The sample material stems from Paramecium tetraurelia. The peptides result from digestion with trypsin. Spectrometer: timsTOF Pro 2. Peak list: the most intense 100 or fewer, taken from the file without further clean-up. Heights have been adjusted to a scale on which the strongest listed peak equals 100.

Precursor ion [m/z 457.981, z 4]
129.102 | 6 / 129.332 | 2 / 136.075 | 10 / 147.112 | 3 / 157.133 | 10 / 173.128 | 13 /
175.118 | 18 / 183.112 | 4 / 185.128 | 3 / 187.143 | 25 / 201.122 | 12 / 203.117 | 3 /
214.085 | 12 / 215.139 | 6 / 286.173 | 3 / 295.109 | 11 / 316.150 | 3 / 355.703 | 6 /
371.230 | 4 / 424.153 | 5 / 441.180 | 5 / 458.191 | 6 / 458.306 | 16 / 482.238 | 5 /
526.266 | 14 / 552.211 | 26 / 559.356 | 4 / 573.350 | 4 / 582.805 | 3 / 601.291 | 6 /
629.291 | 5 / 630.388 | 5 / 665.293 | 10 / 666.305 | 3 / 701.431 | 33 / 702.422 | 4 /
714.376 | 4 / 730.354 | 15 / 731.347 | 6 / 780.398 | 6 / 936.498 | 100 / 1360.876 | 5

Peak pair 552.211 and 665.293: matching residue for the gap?
The spacing of 113.082 matches leucine or isoleucine (L/I), whose residue mass is 113.084.

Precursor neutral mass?
1827.895 Da, found by subtracting 1.00728 from the m/z and multiplying the difference by 4.

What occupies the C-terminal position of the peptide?
R, arginine.

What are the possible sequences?
FM(ox)EQLIDPEHEIRR - 99%

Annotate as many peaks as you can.
175.118 -> y1+; 295.109 -> b2+; 355.703 -> y5++; 424.153 -> b3+; 526.266 -> y8++; 552.211 -> b4+; 573.350 -> y4+; 582.805 -> y9++; 601.291 -> b5-CH4SO+; 665.293 -> b5+; 714.376 -> b6-CH4SO+; 936.498 -> y7+

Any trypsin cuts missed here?
Cleavage was missed after R13, for a total of 1.

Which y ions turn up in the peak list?
y1, y4, y5, y7, y8 and y9.

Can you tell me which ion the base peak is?
m/z 936.498 corresponds to y7+, i.e. the last 7 residues (PEHEIRR), charge 1+.

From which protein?
Importin N-terminal domain-containing protein (GSPATT00032536001, A0BVW7), residues 94 to 107.